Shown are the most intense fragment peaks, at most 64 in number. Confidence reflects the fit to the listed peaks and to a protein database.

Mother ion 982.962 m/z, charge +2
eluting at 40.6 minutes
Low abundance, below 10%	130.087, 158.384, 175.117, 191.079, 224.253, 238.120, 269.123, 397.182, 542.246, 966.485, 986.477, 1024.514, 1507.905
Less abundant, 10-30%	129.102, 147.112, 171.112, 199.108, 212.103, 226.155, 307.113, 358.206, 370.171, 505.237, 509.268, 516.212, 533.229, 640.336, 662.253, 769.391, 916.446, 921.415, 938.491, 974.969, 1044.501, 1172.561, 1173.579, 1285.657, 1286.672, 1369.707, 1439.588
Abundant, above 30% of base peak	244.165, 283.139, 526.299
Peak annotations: 147.112 y1+ +K | 244.165 y2+ +P | 358.206 y3+ +N | 526.299 y5+ +PA | 640.336 y6+ +N | 769.391 y7+ +E | 916.446 y8+ +F | 1044.501 y9+ +Q | 1172.561 y10+ +Q | 1285.657 y11+ +L | 199.108 b2+ +TP | 370.171 b4+ +NG | 533.229 b5+ +Y | 921.415 b8+ +M[Oxidation]LQ | 129.102 y1-H2O+ | 130.087 y1-NH3+ | 226.155 y2-H2O+ | 509.268 y5-NH3+ | 516.212 b5-NH3+ | 662.253 b6-H2O+ | 171.112 a2+ | 505.237 a5+ | 212.103 int PN | 269.123 int PNG | 283.139 int NPA | 397.182 int NPAN
Candidate peptides:
1. TPNGYM[Oxidation]LQQFENPANPK 0.99
Modified residues: oxidation on M6; Chemical formula: C86H129N23O28S; Bonds covered: 13 of 16; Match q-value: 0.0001

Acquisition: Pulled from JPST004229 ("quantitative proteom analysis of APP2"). Sample organism: Arabidopsis thaliana. The study examines how Rubisco large subunit (RbcL) in Arabidopsis is processed at its N-terminus by chloroplast aminopeptidases (MetAP1C, AMPP2) and the acetyltransferase GNAT7. It asks how disrupting this pathway affects Rubisco assembly, stimulation and stability. This dataset is a quantitative proteome analysis related to AMPP2. Enzymatic digestion was performed using trypsin. The peptide ions were fragmented by HCD; the mass spectrometer was Orbitrap Exploris 480.